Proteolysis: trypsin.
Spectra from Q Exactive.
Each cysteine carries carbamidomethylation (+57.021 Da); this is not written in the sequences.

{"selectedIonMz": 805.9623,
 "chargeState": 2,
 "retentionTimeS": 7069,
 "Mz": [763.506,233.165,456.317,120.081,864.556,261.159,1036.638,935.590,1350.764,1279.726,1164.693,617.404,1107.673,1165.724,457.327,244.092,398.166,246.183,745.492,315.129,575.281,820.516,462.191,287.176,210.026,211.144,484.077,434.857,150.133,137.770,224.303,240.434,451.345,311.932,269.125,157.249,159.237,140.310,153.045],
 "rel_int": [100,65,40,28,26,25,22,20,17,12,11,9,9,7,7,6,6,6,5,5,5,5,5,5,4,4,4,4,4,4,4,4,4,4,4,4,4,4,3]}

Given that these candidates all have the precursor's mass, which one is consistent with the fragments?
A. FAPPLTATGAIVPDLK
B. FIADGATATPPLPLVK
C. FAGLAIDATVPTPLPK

Candidate B, FIADGATATPPLPLVK. Matching b and y ions: 0 for A, 12 for B and 0 for C.

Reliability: almost certain, 99%
Fragment ions: imm F at 120.081, int PL at 211.144, a2 at 233.165, int ADG at 244.092, y2 at 246.183, b2 at 261.159, int ADGA at 315.129, y4 at 456.317, b6 at 575.281, int PPLPLV at 617.404, y7 at 763.506, y8 at 864.556, y9 at 935.590, y10 at 1036.638, y11 at 1107.673, y12 at 1164.693, y13 at 1279.726, y14 at 1350.764